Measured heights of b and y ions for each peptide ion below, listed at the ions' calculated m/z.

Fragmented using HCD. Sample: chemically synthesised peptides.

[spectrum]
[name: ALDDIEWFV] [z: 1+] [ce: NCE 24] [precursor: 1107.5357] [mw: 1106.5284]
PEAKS
mz[265.155]=4 <y2>,
mz[415.182]=19 <b4>,
mz[451.234]=5 <y3>,
mz[528.266]=21 <b5>,
mz[580.277]=8 <y4>,
mz[657.309]=69 <b6>,
mz[843.388]=100 <b7>,
mz[990.457]=74 <b8>

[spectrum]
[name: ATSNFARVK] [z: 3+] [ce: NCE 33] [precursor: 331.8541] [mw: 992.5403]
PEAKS
mz[147.113]=57 <y1>,
mz[173.092]=15 <b2>,
mz[246.181]=9 <y2>,
mz[310.698]=14 <y5(2+)>,
mz[367.719]=5 <y6(2+)>,
mz[402.282]=24 <y3>,
mz[473.319]=92 <y4>,
mz[620.388]=100 <y5>,
mz[734.431]=45 <y6>,
mz[821.463]=14 <y7>

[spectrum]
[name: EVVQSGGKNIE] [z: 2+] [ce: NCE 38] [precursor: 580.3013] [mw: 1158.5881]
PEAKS
mz[148.060]=26 <y1>,
mz[229.118]=100 <b2>,
mz[261.145]=8 <y2>,
mz[328.187]=9 <b3>,
mz[375.187]=2 <y3>,
mz[456.245]=2 <b4>,
mz[503.282]=9 <y4>,
mz[543.277]=4 <b5>,
mz[560.304]=9 <y5>,
mz[600.299]=6 <b6>,
mz[617.325]=15 <y6>,
mz[704.357]=36 <y7>,
mz[785.415]=6 <b8>,
mz[832.416]=4 <y8>,
mz[899.458]=9 <b9>,
mz[931.484]=8 <y9>

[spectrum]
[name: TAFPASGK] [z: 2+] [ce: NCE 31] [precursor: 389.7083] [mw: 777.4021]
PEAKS
mz[147.113]=6 <y1>,
mz[173.092]=50 <b2>,
mz[204.134]=11 <y2>,
mz[230.132]=24 <y5(2+)>,
mz[291.166]=49 <y3>,
mz[303.666]=5 <y6(2+)>,
mz[320.160]=1 <b3>,
mz[362.203]=23 <y4>,
mz[459.256]=100 <y5>,
mz[606.325]=36 <y6>,
mz[677.362]=5 <y7>

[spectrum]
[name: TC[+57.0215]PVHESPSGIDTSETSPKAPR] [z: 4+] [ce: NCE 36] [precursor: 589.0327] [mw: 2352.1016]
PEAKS
mz[175.119]=11 <y1>,
mz[262.086]=73 <b2>,
mz[272.172]=35 <y2>,
mz[284.682]=34 <y5(2+)>,
mz[298.136]=4 <b5(2+)>,
mz[328.198]=18 <y6(2+)>,
mz[343.209]=30 <y3>,
mz[359.138]=1 <b3>,
mz[362.658]=5 <b6(2+)>,
mz[378.722]=14 <y7(2+)>,
mz[406.174]=3 <b7(2+)>,
mz[443.243]=9 <y8(2+)>,
mz[458.207]=4 <b4>,
mz[471.304]=11 <y4>,
mz[486.759]=29 <y9(2+)>,
mz[514.930]=5 <y15(3+)>,
mz[526.727]=2 <b10(2+)>,
mz[537.283]=31 <y10(2+)>,
mz[568.357]=100 <y5>,
mz[594.796]=50 <y11(2+)>,
mz[632.641]=18 <y18(3+)>,
mz[651.338]=8 <y12(2+)>,
mz[655.389]=55 <y6>,
mz[665.664]=2 <y19(3+)>,
mz[679.849]=18 <y13(2+)>,
mz[698.015]=4 <y20(3+)>,
mz[723.365]=19 <y14(2+)>,
mz[724.308]=7 <b6>,
mz[751.359]=3 <y21(3+)>,
mz[756.436]=72 <y7>,
mz[771.892]=34 <y15(2+)>,
mz[811.340]=14 <b7>,
mz[815.408]=17 <y16(2+)>,
mz[879.929]=6 <y17(2+)>,
mz[885.479]=31 <y8>,
mz[948.458]=8 <y18(2+)>,
mz[972.511]=42 <y9>,
mz[1052.447]=7 <b10>,
mz[1073.559]=22 <y10>,
mz[1188.585]=35 <y11>,
mz[1301.670]=3 <y12>,
mz[1358.691]=5 <y13>,
mz[1445.723]=5 <y14>

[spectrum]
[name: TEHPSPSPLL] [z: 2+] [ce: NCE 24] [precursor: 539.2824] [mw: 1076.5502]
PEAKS
mz[132.102]=31 <y1>,
mz[245.186]=3 <y2>,
mz[342.239]=48 <y3>,
mz[368.156]=9 <b3>,
mz[368.667]=3 <b7(2+)>,
mz[417.193]=100 <b8(2+)>,
mz[429.271]=1 <y4>,
mz[473.735]=60 <b9(2+)>,
mz[526.324]=4 <y5>,
mz[552.241]=5 <b5>,
mz[649.294]=1 <b6>,
mz[710.408]=4 <y7>,
mz[736.326]=85 <b7>,
mz[847.467]=1 <y8>,
mz[946.463]=65 <b9>

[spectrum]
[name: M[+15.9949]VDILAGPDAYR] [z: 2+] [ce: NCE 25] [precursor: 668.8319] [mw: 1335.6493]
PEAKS
mz[175.119]=3 <y1>,
mz[247.111]=29 <b2>,
mz[338.182]=3 <y2>,
mz[362.138]=47 <b3>,
mz[409.219]=6 <y3>,
mz[475.222]=44 <b4>,
mz[588.306]=25 <b5>,
mz[621.299]=20 <y5>,
mz[659.343]=17 <b6>,
mz[678.321]=87 <y6>,
mz[716.365]=5 <b7>,
mz[749.358]=100 <y7>,
mz[862.442]=72 <y8>,
mz[975.526]=19 <y9>,
mz[1090.553]=49 <y10>,
mz[1189.621]=3 <y11>

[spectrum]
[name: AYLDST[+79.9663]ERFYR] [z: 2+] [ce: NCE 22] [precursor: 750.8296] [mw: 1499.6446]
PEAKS
mz[175.119]=20 <y1>,
mz[235.108]=30 <b2>,
mz[338.182]=14 <y2>,
mz[385.701]=11 <y5(2+)>,
mz[463.219]=16 <b4>,
mz[485.251]=21 <y3>,
mz[519.724]=56 <y7(2+)>,
mz[577.237]=100 <y8(2+)>,
mz[633.779]=47 <y9(2+)>,
mz[641.352]=40 <y4>,
mz[731.265]=11 <b6>,
mz[770.394]=60 <y5>,
mz[1016.408]=20 <b8>,
mz[1038.440]=23 <y7>,
mz[1163.477]=12 <b9>,
mz[1326.540]=11 <b10>

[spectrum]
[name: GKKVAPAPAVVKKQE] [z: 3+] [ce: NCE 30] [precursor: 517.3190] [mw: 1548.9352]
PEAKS
mz[148.060]=20 <y1>,
mz[186.124]=34 <b2>,
mz[276.119]=6 <y2>,
mz[314.219]=12 <b3>,
mz[316.192]=7 <y5(2+)>,
mz[326.711]=16 <b7(2+)>,
mz[365.727]=11 <y6(2+)>,
mz[375.237]=22 <b8(2+)>,
mz[404.214]=8 <y3>,
mz[410.756]=19 <b9(2+)>,
mz[413.287]=18 <b4>,
mz[449.771]=100 <y8(2+)>,
mz[460.290]=12 <b10(2+)>,
mz[484.324]=17 <b5>,
mz[532.309]=18 <y4>,
mz[533.816]=59 <y10(2+)>,
mz[569.335]=55 <y11(2+)>,
mz[618.869]=29 <y12(2+)>,
mz[631.377]=28 <y5>,
mz[637.919]=8 <b13(2+)>,
mz[652.414]=56 <b7>,
mz[682.917]=63 <y13(2+)>,
mz[701.948]=5 <b14(2+)>,
mz[730.446]=28 <y6>,
mz[801.483]=24 <y7>,
mz[820.504]=8 <b9>,
mz[898.536]=31 <y8>,
mz[919.572]=6 <b10>

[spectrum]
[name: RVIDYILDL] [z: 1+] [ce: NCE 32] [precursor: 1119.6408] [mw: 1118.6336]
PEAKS
mz[369.261]=8 <b3>,
mz[484.288]=100 <b4>,
mz[647.351]=8 <b5>,
mz[760.435]=8 <b6>,
mz[873.519]=12 <b7>,
mz[988.546]=89 <b8>

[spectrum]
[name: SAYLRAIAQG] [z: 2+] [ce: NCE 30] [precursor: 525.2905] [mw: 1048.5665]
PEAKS
mz[159.076]=38 <b2>,
mz[204.098]=31 <y2>,
mz[275.135]=25 <y3>,
mz[322.140]=16 <b3>,
mz[331.685]=6 <b6(2+)>,
mz[388.219]=7 <y4>,
mz[423.745]=8 <b8(2+)>,
mz[446.256]=2 <y8(2+)>,
mz[487.775]=4 <b9(2+)>,
mz[591.325]=12 <b5>,
mz[615.357]=18 <y6>,
mz[662.362]=30 <b6>,
mz[728.441]=25 <y7>,
mz[775.446]=76 <b7>,
mz[846.483]=100 <b8>,
mz[891.505]=43 <y8>